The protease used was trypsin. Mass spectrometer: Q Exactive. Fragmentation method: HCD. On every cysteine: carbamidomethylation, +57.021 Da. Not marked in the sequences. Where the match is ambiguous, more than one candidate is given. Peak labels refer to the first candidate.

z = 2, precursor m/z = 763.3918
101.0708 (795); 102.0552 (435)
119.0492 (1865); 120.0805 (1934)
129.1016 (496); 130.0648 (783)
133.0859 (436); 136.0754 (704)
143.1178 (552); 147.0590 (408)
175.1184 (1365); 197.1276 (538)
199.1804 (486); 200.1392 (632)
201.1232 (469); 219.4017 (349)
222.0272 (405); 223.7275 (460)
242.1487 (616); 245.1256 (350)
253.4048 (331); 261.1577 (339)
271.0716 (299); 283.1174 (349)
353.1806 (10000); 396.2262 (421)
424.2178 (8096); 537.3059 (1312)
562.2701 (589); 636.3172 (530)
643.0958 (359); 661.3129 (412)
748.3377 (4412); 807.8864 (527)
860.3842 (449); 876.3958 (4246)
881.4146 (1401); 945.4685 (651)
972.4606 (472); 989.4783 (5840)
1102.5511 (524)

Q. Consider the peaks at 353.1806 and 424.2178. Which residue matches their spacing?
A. Gap of 71.0372 observed, consistent with residue mass 71.0371 for alanine (A).

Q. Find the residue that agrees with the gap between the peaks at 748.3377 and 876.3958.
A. A residue mass of 128.0586, that of glutamine (Q), matches the observed gap of 128.0581.

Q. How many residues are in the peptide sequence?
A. The peptide has 13 residues.

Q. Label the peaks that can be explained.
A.
* 175.1184 = y1+ +R
* 562.2701 = y4+ +NCL
* 748.3377 = y6+ +GE
* 876.3958 = y7+ +Q
* 989.4783 = y8+ +L
* 353.1806 = b3+ +[Gln->pyro-Glu]-QLQ
* 424.2178 = b4+ +A
* 537.3059 = b5+ +L
* 972.4606 = y8-NH3+
* 197.1276 = a2+
* 242.1487 = int LQ
* 101.0708 = immonium Q
* 102.0552 = immonium E

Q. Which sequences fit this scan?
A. [Gln->pyro-Glu]-QLQALLQGENCLR
Assignment confidence: 99%
Also possible: none close

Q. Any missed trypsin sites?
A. No missed sites.

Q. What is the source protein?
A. Paired amphipathic helix containing protein (DDB_G0281045, Q54UJ3, Dictyostelium discoideum), residues 1722 to 1734.

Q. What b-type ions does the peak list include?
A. b3, b4 and b5.